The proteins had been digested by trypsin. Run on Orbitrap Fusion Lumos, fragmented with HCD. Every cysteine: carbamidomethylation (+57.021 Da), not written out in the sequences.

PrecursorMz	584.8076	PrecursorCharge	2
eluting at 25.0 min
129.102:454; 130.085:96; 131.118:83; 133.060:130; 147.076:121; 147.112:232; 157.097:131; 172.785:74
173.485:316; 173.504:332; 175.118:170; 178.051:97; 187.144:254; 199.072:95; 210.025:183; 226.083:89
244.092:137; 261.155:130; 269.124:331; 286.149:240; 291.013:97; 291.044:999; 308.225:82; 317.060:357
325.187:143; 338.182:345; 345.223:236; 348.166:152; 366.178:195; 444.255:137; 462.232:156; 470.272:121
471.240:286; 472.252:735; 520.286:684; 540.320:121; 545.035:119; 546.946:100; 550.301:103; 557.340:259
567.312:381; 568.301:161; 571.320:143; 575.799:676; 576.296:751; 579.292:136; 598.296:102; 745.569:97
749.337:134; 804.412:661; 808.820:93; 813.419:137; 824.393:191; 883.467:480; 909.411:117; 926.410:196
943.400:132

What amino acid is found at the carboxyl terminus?
Arginine (R).

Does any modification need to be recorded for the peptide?
Nope.

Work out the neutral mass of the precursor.
1167.601 Da [(m/z − 1.00728) × 2].

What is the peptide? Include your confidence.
{"ERPSQPEGLR": 0.98}

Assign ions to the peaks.
m/z 175.12: y1
m/z 345.22: y3
m/z 571.32: y5
m/z 883.47: y8
m/z 520.29: y9(2+)
m/z 286.15: b2
m/z 598.30: b5
m/z 824.39: b7
m/z 269.12: b2-NH3
m/z 366.18: b3-NH3
m/z 575.80: prec-H2O(2+)
m/z 576.30: prec-NH3(2+)

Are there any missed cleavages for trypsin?
None.